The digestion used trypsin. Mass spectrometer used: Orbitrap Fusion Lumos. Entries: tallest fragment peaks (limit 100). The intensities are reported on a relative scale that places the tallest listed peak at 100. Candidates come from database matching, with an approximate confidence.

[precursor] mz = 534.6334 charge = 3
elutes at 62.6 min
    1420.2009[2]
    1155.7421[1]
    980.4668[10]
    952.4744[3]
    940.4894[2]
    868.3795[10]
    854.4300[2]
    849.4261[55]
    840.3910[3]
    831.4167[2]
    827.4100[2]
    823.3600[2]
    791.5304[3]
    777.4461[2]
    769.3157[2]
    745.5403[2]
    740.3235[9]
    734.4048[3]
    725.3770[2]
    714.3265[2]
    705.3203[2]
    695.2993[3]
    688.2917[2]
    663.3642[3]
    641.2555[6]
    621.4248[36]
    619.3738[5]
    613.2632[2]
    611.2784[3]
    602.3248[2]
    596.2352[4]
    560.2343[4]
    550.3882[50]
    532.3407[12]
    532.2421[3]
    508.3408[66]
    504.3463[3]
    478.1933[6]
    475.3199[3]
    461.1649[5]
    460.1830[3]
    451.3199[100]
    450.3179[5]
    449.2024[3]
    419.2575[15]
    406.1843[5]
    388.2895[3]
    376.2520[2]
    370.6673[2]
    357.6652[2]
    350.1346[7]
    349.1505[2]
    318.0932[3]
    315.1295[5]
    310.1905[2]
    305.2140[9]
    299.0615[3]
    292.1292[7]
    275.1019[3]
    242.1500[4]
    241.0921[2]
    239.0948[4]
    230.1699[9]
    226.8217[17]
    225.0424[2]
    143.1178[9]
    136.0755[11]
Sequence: YQGEYVAGLAVK(tmtpro)
Confidence: near certain
Mods: a TMTpro tag on K12
Error: -0.1 ppm
Bonds covered: 10 of 11
Peaks accounted for: {"y1": 451.32, "y2": 550.39, "y3": 621.42, "y5": 791.53, "b2": 292.13, "b3": 349.15, "b4": 478.19, "b5": 641.26, "b6": 740.32, "b8": 868.38, "b2-NH3": 275.10, "b4-H2O": 460.18, "b4-NH3": 461.16, "a5": 613.26, "a8": 840.39, "internal AGL": 242.15, "internal QGE": 315.13, "internal GEY": 350.13, "internal GEYV": 449.20, "immonium Y": 136.08, "whole tag": 305.21}